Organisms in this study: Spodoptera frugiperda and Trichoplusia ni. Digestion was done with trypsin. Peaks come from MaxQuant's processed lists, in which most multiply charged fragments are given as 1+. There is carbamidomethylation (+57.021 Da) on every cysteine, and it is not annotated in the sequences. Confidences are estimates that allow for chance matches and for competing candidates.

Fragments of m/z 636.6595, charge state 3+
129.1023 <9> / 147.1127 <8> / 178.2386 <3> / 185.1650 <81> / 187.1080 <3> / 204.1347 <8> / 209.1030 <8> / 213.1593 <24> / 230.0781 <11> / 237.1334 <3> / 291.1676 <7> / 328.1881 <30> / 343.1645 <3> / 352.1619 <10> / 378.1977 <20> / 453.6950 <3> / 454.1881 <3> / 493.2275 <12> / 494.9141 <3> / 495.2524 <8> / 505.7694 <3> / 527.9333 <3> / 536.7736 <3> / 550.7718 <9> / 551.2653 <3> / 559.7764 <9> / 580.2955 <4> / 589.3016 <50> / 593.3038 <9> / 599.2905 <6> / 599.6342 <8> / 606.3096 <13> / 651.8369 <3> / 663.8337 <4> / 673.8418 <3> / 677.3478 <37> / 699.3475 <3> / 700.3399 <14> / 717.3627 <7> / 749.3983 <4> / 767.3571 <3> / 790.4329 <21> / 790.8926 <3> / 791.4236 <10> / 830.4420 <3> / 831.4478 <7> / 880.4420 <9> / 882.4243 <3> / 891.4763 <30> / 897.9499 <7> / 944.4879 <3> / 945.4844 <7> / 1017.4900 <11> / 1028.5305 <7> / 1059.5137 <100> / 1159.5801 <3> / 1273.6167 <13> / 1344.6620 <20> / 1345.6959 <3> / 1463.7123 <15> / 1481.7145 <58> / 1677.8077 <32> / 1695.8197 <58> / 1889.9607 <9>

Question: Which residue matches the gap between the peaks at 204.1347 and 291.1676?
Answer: Gap: 87.0329 | Match: serine (S) | Residue mass: 87.0320

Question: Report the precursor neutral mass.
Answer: M = (m/z − 1.00728) × 3 = 1906.957 Da.

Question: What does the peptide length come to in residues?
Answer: Residues: 19.

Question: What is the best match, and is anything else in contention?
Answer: IVDVHAGGMHTIALDSSGK (prob. 99%)

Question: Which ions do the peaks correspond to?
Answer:
- y1, 147.11
- y2, 204.13
- y3, 291.17
- y4, 378.20
- y5, 493.23
- y6, 606.31
- y7, 677.35
- y8, 790.43
- y9, 891.48
- y10, 1028.53
- y11, 1159.58
- y11^2, 580.30
- y13, 1273.62
- y14, 1344.66
- y15, 1481.71
- y16^2, 790.89
- y17, 1695.82
- y18^2, 897.95
- b2, 213.16
- b3, 328.19
- b8, 749.40
- b9, 880.44
- b10, 1017.49
- b11^2, 559.78
- b13^2, 651.84
- y1-18, 129.10
- y2-17, 187.11
- y10-18^2, 505.77
- y14-18^2, 663.83
- y15-18, 1463.71
- y17-18, 1677.81
- b11-18^2, 550.77
- a2, 185.17
- int. HA, 209.10
- int. VH, 237.13
- int. DVH, 352.16

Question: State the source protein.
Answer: Regulator of chromosome condensation-like (LOC113505125, A0A7E5WT37, Trichoplusia ni), residues 79 to 97.

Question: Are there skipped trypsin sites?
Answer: Missed sites: 0.